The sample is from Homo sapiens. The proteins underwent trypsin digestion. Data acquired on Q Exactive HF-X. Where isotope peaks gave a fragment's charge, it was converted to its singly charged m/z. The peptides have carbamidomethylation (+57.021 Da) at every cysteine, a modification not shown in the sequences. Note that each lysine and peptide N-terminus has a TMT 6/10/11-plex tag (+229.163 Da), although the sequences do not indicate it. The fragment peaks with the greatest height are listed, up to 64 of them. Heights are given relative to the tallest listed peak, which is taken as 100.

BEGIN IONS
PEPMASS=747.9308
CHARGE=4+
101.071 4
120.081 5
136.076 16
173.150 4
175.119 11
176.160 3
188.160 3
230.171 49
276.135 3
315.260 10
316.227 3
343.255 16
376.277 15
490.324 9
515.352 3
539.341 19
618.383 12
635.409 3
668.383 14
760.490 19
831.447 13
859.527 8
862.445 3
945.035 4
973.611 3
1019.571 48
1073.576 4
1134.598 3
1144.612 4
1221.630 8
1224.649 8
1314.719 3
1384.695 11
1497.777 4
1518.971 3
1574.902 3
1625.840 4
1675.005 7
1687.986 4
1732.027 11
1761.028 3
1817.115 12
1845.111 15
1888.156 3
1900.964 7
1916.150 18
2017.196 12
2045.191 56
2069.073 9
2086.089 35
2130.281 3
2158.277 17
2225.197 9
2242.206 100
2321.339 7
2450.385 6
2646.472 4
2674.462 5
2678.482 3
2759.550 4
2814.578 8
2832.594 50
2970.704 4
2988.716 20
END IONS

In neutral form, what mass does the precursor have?
Applying (m/z − 1.00728) × 4 yields 2987.694 Da.

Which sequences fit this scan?
IGSKENTKEGLAELYEYK (confidence 99%)

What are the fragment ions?
2045.191 → b13
230.171 → cleaved tag
2988.716 → precursor
539.341 → y2
1916.150 → b12
2158.277 → b14
136.076 → imm. Y
343.255 → b1
376.277 → y1
1845.111 → b11
668.383 → y3
831.447 → y4
2017.196 → a13
1817.115 → a11
1732.027 → b10
315.260 → a1
1675.005 → b9
2321.339 → b15
2450.385 → b16
2646.472 → y17
1073.576 → y6
1144.612 → y7
2130.281 → a14
1888.156 → a12
1314.719 → y9
973.611 → b5

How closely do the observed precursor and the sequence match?
The error is -1.7 ppm, given a calculated m/z of 747.9320.

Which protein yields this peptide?
Cytoskeleton-associated protein 5 (CKAP5, Q14008), residues 1840 to 1857.

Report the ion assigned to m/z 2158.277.
m/z 2158.277 corresponds to b14, i.e. the first 14 residues (IGSKENTKEGLAEL), charge 1+.